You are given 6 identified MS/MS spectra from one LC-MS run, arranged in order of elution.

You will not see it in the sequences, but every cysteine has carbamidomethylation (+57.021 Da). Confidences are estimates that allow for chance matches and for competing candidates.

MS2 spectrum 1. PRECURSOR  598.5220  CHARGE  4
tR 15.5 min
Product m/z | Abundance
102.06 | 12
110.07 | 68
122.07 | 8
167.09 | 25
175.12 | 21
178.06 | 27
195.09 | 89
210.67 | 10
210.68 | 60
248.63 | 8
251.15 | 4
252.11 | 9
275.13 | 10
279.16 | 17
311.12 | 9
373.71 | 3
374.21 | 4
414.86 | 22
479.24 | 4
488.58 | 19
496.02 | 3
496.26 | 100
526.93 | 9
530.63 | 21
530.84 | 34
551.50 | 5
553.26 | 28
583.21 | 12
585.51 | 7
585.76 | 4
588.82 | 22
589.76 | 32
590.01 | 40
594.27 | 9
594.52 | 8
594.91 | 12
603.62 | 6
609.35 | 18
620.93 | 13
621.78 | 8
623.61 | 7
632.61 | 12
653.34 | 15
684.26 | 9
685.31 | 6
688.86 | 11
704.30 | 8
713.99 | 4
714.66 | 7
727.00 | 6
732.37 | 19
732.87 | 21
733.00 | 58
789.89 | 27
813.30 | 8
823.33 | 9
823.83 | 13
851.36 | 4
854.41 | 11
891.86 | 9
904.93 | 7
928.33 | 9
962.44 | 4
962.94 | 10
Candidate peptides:
* GHGSEDTEDSAEHRHHLPSHR, probability 0.99
Bond coverage: 14 of 20; Protein match: Sarcoplasmic reticulum histidine-rich calcium-binding protein (HRC, P23327)
Peak annotations:
m/z 102.06: Imm-E
m/z 110.07: Imm-H
m/z 167.09: a2
m/z 175.12: y1
m/z 195.09: b2
m/z 248.63: y4++
m/z 251.15: HL internal
m/z 252.11: b3
m/z 275.13: HH internal
m/z 373.71: y6++
m/z 479.24: y4-NH3
m/z 488.58: y12+++
m/z 496.26: y4
m/z 526.93: y13+++
m/z 583.21: b6
m/z 588.82: y9++
m/z 594.27: parent-NH3++++
m/z 594.52: parent-NH3++++ isotope
m/z 594.91: b16+++
m/z 603.62: y15+++
m/z 609.35: y5
m/z 632.61: b17+++
m/z 653.34: y10++
m/z 684.26: b7
m/z 688.86: y11++
m/z 713.99: y18+++
m/z 732.37: y12++
m/z 732.87: y12++ isotope
m/z 733.00: y19+++
m/z 789.89: y13++
m/z 813.30: b8
m/z 823.33: b15++
m/z 823.83: b15++ isotope
m/z 854.41: y14++
m/z 891.86: b16++
m/z 904.93: y15++
m/z 928.33: b9
m/z 962.44: y16++

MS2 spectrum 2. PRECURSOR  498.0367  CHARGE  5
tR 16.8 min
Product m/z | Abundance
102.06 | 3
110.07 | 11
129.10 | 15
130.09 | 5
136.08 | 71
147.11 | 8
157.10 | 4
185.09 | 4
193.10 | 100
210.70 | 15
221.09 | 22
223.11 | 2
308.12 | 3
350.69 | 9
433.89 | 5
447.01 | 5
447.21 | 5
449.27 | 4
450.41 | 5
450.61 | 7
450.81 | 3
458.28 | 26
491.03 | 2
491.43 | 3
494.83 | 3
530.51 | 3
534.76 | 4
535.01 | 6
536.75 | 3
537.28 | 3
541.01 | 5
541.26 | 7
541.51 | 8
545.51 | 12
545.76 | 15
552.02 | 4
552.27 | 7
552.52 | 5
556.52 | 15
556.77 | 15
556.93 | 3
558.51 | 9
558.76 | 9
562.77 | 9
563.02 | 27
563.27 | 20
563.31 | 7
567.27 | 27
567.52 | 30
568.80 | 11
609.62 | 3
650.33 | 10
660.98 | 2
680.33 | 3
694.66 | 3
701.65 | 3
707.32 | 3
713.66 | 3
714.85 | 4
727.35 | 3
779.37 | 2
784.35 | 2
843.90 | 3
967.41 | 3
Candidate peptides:
* GYSPTHREEEYGKNHHNSSKK isolated at M+1, probability 0.90
Bond coverage: 11 of 20; Protein match: Filaggrin (FLG, P20930)
Peak annotations:
m/z 102.06: Imm-E
m/z 110.07: Imm-H
m/z 129.10: y1-H2O
m/z 130.09: y1-NH3
m/z 136.08: Imm-Y
m/z 147.11: y1
m/z 157.10: SP-CO internal
m/z 185.09: SP internal
m/z 193.10: a2
m/z 221.09: b2
m/z 308.12: b3
m/z 350.69: y6++
m/z 433.89: y11+++
m/z 449.27: y4
m/z 563.31: y5
m/z 568.80: y10++
m/z 650.33: y11++
m/z 714.85: y12++
m/z 779.37: y13++
m/z 843.90: y14++

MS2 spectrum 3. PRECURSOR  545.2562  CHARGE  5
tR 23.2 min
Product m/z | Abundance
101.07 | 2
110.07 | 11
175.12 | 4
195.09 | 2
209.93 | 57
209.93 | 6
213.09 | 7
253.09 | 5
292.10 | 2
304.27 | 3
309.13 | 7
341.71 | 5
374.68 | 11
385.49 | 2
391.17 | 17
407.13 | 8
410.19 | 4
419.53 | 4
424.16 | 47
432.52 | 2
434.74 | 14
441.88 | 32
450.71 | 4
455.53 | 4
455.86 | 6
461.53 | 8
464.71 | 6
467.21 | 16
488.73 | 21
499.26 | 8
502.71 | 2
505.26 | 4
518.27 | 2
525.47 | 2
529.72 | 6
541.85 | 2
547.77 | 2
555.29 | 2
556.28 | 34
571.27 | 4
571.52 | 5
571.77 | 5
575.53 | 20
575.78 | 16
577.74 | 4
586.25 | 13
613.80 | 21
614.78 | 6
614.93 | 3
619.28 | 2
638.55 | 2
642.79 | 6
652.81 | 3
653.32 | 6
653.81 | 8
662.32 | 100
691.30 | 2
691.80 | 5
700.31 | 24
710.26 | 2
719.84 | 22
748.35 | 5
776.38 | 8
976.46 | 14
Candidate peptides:
* NGHDPGRGHQDLDPDNEGELRHTR, probability 0.99
Bond coverage: 12 of 23; Protein match: Zinc transporter ZIP10 (SLC39A10, Q9ULF5)
Peak annotations:
m/z 101.07: Imm-Q
m/z 110.07: Imm-H
m/z 175.12: y1
m/z 195.09: GH internal
m/z 213.09: DP internal
m/z 253.09: HD internal
m/z 292.10: b3-NH3
m/z 309.13: b3
m/z 341.71: y5++
m/z 391.17: b11+++
m/z 407.13: b4-NH3
m/z 424.16: b4
m/z 434.74: y7++
m/z 441.88: y11+++
m/z 464.71: b9++
m/z 467.21: b13+++
m/z 499.26: y8++
m/z 505.26: PGRGH internal
m/z 541.85: parent-NH3^5
m/z 547.77: y9-NH3++
m/z 556.28: y9++
m/z 577.74: b11-NH3++
m/z 586.25: b11++
m/z 613.80: y10++
m/z 642.79: b12++
m/z 653.32: y11-H2O++
m/z 653.81: y11-NH3++
m/z 662.32: y11++
m/z 691.30: b13-H2O++
m/z 691.80: b13-NH3++
m/z 700.31: b13++
m/z 719.84: y12++
m/z 776.38: y13++

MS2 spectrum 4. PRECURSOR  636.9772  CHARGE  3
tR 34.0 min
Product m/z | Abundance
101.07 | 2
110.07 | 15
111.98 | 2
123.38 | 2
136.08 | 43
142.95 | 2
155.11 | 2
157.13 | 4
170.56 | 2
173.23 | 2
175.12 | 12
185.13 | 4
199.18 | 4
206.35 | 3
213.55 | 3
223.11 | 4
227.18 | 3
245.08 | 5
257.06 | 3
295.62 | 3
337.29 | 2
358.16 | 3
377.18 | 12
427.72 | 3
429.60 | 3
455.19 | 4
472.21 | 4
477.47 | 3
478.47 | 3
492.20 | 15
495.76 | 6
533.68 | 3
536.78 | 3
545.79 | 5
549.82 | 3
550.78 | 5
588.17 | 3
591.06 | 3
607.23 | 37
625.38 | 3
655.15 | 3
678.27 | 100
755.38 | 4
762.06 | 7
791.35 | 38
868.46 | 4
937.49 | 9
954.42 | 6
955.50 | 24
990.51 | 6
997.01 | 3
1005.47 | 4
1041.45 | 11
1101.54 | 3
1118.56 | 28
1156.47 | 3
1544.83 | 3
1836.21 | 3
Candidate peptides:
* LLRQNQDSYLADDSDR, probability 0.99
Bond coverage: 11 of 15; Protein match: Nuclear receptor-interacting protein 1 (NRIP1, P48552)
Peak annotations:
m/z 101.07: Imm-Q
m/z 136.08: Imm-Y
m/z 157.13: LA-CO internal
m/z 175.12: y1
m/z 185.13: LA internal
m/z 199.18: a2
m/z 227.18: b2
m/z 377.18: y3
m/z 492.20: y4
m/z 550.78: b9-H2O++
m/z 607.23: y5
m/z 625.38: b5
m/z 678.27: y6
m/z 791.35: y7
m/z 868.46: b7
m/z 937.49: b8-H2O
m/z 954.42: y8
m/z 955.50: b8
m/z 1041.45: y9
m/z 1101.54: b9-NH3
m/z 1118.56: b9
m/z 1156.47: y10

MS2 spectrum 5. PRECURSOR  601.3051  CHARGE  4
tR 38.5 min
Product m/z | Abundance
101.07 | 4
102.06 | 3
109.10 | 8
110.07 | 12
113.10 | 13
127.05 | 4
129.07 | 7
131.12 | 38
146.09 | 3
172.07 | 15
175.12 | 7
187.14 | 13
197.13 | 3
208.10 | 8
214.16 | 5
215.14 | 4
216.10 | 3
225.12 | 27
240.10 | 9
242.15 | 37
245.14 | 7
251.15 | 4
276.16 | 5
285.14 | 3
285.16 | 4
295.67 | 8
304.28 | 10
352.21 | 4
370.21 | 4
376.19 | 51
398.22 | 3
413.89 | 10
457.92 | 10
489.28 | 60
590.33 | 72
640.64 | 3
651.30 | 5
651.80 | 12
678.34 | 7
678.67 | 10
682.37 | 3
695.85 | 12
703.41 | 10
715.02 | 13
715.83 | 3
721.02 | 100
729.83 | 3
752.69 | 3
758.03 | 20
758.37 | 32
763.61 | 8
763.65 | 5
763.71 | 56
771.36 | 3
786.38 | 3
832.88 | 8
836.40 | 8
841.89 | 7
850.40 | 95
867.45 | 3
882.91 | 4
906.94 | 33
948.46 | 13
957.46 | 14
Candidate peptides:
* LQQIREDEEREGSELTLNSR, probability 0.99
Bond coverage: 10 of 19; Protein match: Axin-2 (AXIN2, Q9Y2T1)
Peak annotations:
m/z 101.07: Imm-Q
m/z 102.06: Imm-E
m/z 175.12: y1
m/z 187.14: LT-CO internal
m/z 197.13: LT-H2O internal
m/z 214.16: a2
m/z 215.14: LT internal
m/z 225.12: b2-NH3
m/z 242.15: b2
m/z 245.14: y4++
m/z 295.67: y5++
m/z 352.21: y6++
m/z 370.21: b3
m/z 376.19: y3
m/z 489.28: y4
m/z 590.33: y5
m/z 640.64: y16+++
m/z 678.34: y17+++
m/z 678.67: y17+++ isotope
m/z 695.85: y12++
m/z 703.41: y6
m/z 721.02: y18+++
m/z 763.71: y19+++
m/z 841.89: b14-NH3++
m/z 850.40: b14++
m/z 906.94: b15++
m/z 948.46: b16-H2O++
m/z 957.46: b16++

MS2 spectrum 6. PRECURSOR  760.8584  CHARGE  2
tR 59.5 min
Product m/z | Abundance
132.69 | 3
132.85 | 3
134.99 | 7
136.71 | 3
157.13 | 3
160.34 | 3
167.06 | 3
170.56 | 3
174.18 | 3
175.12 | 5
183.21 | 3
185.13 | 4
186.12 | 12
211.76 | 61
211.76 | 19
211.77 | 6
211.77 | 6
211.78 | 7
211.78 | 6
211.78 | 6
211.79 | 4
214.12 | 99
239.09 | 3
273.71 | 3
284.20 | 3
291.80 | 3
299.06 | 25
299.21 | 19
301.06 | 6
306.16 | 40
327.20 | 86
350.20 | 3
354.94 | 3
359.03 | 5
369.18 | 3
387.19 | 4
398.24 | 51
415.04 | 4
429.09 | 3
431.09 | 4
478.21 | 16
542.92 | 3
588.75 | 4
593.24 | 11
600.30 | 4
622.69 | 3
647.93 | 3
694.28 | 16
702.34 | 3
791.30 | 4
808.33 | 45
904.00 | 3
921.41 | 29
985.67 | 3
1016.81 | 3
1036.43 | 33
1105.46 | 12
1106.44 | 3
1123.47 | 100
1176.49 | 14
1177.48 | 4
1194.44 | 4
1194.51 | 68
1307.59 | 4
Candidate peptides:
* [Carbamyl]-GLLASDLNTDGDMR, probability 0.99
Bond coverage: 11 of 13; Protein match: Transcriptional repressor p66-alpha (GATAD2A, Q86YP4)
Peak annotations:
m/z 157.13: LA-CO internal
m/z 175.12: y1
m/z 185.13: LA internal
m/z 186.12: a2
m/z 214.12: b2
m/z 299.21: a3
m/z 306.16: y2
m/z 327.20: b3
m/z 387.19: LASD internal
m/z 398.24: b4
m/z 478.21: y4
m/z 588.75: y11-H2O++
m/z 593.24: y5
m/z 600.30: b6
m/z 694.28: y6
m/z 791.30: y7-NH3
m/z 808.33: y7
m/z 921.41: y8
m/z 1036.43: y9
m/z 1105.46: y10-H2O
m/z 1106.44: y10-NH3
m/z 1123.47: y10
m/z 1176.49: y11-H2O
m/z 1177.48: y11-NH3
m/z 1194.51: y11
m/z 1307.59: y12

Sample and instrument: Sampled organism(s): Homo sapiens. The sample: strain: U2OS; material: cells; extract: SUMO-modified peptides enriched; method: Q Exactive HF, fractionated; fraction: fraction 1. Protease for the digest: trypsin. Precursor fragmentation: HCD.